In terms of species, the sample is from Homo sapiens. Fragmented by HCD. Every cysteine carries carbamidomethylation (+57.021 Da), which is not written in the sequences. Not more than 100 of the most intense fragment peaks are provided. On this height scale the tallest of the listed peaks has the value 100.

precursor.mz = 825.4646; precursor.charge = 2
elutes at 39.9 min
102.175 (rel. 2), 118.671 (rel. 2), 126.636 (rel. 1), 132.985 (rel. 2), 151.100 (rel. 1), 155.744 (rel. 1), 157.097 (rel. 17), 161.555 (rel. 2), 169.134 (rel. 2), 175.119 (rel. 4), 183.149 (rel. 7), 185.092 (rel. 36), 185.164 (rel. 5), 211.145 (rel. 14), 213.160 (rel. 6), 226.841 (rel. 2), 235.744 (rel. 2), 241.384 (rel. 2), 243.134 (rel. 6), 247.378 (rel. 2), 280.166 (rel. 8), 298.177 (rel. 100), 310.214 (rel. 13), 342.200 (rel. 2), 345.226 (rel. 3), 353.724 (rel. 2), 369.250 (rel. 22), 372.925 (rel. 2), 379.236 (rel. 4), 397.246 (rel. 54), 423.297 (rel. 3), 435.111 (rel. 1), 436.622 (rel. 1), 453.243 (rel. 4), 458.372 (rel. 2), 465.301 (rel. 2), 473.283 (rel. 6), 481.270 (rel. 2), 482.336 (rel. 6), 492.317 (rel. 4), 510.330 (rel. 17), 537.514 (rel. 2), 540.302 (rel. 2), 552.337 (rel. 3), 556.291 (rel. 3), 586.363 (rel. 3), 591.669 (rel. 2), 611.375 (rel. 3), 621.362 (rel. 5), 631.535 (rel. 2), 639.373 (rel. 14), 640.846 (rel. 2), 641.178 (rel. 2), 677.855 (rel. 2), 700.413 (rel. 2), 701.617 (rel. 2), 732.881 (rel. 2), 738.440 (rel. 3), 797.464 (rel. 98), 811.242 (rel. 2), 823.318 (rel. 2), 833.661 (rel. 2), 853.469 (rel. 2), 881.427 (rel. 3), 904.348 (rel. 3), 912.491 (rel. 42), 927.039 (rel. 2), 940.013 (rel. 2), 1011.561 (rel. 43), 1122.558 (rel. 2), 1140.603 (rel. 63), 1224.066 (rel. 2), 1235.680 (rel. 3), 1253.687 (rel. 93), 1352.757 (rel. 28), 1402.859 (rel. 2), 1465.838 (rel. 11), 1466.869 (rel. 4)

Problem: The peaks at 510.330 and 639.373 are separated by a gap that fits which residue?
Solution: Gap: 129.043 | Match: glutamate (E) | Residue mass: 129.043

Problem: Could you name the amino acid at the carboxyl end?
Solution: Arginine, symbol R.

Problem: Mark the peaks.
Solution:
y1 +R	175.119
y3 +AV	345.226
y4 +Q	473.283
y5 +I	586.363
y6 +N	700.413
y7 +P	797.464
y8 +D	912.491
y9 +V	1011.561
y10 +E	1140.603
y11 +L	1253.687
y12 +V	1352.757
y13 +L	1465.838
b2 +SP	185.092
b3 +L	298.177
b4 +V	397.246
b5 +L	510.330
b6 +E	639.373
b7 +V	738.440
b8 +D	853.469
y11-H2O	1235.680
b3-H2O	280.166
b4-H2O	379.236
b5-H2O	492.317
b6-H2O	621.362
a2	157.097
a4	369.250
a5	482.336
a6	611.375
internal PL-CO	183.149
internal LV-CO	185.164
internal PL	211.145
internal LV	213.160
internal LE	243.134
internal PLV	310.214
internal VLE	342.200
internal PLVL	423.297
internal PNIQ	453.243
internal PLVLE	552.337

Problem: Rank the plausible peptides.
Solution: SPLVLEVDPNIQAVR - near certain, 99%